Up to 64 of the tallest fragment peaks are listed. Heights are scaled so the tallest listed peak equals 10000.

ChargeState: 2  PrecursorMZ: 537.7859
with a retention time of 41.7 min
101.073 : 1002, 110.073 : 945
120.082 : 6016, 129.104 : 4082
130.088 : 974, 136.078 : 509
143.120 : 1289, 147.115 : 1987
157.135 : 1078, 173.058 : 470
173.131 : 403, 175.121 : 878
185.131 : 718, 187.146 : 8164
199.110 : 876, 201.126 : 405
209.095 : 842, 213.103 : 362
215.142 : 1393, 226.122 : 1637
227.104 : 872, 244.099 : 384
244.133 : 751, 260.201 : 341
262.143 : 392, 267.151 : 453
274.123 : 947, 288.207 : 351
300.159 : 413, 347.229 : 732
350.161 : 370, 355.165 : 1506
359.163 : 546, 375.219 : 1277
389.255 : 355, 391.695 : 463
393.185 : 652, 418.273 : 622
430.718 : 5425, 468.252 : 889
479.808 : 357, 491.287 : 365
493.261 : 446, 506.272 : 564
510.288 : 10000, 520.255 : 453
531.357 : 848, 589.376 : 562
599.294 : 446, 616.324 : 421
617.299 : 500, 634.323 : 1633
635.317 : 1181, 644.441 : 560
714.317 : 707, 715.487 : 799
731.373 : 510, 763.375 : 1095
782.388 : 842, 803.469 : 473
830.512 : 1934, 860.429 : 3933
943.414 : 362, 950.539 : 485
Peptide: TLPEQIMDK
Confidence in the match: 99%
Modifications: none; Precursor mass error: +13.5 ppm; Bond coverage: 6 of 8
Labelled peaks: y1+ 147.115 | y2+ 262.143 | y3+ 393.185 | y4+ 506.272 | y6+ 763.375 | y7+ 860.429 | y7++ 430.718 | b2+ 215.142 | y1-H2O+ 129.104 | y1-NH3+ 130.088 | y2-H2O+ 244.133 | y5-H2O+ 616.324 | y5-NH3+ 617.299 | a2+ 187.146 | internal-PEQ 355.165 | internal-LPEQ 468.252 | internal-PEQIM 599.294 | internal-PEQIMD 714.317 | immonium Q 101.073
Probable second peptide in the scan: IATSDATFDVSLNKK, charge 3, m/z 537.29; its peaks: b2+ 185.131 | y3+ 389.255 | y5+ 589.376 | y7+ 803.469 | y8+ 950.539

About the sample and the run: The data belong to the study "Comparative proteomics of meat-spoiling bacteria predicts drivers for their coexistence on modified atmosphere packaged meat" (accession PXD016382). The sample: material: bacterial cells; medium: meat simulation medium; time: exponential growth phase. Cleaved with trypsin. Instrument = Q Exactive HF-X; fragmentation = HCD.